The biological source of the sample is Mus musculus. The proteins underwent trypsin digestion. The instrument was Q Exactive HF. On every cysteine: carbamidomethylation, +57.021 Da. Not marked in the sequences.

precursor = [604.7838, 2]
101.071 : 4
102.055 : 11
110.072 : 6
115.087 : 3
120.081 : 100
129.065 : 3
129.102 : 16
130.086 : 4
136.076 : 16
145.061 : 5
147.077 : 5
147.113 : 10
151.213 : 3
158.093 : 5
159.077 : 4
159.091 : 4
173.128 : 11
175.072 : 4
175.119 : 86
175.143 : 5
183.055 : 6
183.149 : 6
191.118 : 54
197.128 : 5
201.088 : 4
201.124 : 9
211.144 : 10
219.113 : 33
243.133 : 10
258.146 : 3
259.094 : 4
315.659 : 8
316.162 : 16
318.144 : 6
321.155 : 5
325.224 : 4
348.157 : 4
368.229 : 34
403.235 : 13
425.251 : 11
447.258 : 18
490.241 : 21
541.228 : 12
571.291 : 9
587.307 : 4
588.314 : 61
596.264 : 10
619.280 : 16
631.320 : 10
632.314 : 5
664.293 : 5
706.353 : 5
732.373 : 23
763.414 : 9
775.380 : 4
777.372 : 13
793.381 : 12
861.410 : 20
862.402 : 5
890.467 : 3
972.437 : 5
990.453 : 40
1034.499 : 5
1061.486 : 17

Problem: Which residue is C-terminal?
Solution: The residue is arginine (R).

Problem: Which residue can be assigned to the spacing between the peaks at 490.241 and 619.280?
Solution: The step is 129.039; glutamate (E) has residue mass 129.043 and matches it.

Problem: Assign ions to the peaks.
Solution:
m/z 175.119: y1 +R
m/z 490.241: y3 +WE
m/z 619.280: y4 +E
m/z 732.373: y5 +L
m/z 861.410: y6 +E
m/z 990.453: y7 +E
m/z 1061.486: y8 +A
m/z 219.113: b2 +FA
m/z 348.157: b3 +E
m/z 158.093: y1-NH3
m/z 972.437: y7-H2O
m/z 191.118: a2
m/z 596.264: precursor-NH3++
m/z 201.088: int(AE)
m/z 243.133: int(EL)
m/z 259.094: int(EE)
m/z 102.055: imm(E)
m/z 120.081: imm(F)
m/z 159.091: imm(W)

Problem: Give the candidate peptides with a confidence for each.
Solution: {"FAEELEWER": "99%"}

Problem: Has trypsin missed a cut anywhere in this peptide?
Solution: None were missed.

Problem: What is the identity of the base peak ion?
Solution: m/z 120.081 is imm(F): the immonium ion of phenylalanine.

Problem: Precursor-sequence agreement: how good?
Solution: +1.7 ppm, based on a calculated m/z of 604.7828.